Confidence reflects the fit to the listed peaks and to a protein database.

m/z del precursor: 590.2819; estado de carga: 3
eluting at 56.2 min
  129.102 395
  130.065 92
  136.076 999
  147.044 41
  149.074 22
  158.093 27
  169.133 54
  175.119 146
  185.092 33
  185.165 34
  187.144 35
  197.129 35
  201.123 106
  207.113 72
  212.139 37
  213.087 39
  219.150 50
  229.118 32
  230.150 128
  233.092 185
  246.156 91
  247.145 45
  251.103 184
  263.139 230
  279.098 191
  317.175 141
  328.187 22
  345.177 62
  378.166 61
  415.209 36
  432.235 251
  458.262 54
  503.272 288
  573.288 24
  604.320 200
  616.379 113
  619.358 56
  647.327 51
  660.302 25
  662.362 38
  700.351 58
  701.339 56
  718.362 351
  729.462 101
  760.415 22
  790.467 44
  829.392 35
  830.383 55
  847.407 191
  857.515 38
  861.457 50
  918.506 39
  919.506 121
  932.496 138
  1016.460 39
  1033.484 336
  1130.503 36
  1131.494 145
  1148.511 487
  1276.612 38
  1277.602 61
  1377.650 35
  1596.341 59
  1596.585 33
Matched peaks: 136.08 [Y immonium]; 158.09 [y1-NH3]; 175.12 [y1]; 201.12 [internal DI-CO]; 212.14 [internal TK-H2O]; 229.12 [internal DI]; 230.15 [internal TK]; 246.16 [y2]; 251.10 [a2]; 279.10 [b2]; 345.18 [internal TKD]; 415.21 [y3-NH3]; 432.24 [y3]; 458.26 [internal DITK]; 503.27 [y4]; 604.32 [y5]; 660.30 [b11-H2O^2]; 700.35 [y6-H2O]; 701.34 [y6-NH3]; 718.36 [y6]; 829.39 [y7-H2O]; 830.38 [y7-NH3]; 847.41 [y7]; 1016.46 [y8-NH3]; 1033.48 [y8]; 1130.50 [y9-H2O]; 1131.49 [y9-NH3]; 1148.51 [y9]; 1276.61 [y10]; 1377.65 [y11]
Best candidate: YDITKDWENTAWAR
Est. probability: 99%
Calculated monoisotopic mass: 1767.8216 Da; Error: +1.3 ppm; Explained intensity: 65%; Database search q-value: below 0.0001; From protein: Large ribosomal subunit protein eL14 (Q15ER7); Residues: 81-94; Protein's organism: Schistosoma mansoni; Observed mass: 1767.824 Da

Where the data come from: organism=Schistosoma mansoni. Recorded for this sample: material: esophageal fragment; time: adult, 45 days after mouse infection. The proteins underwent trypsin digestion.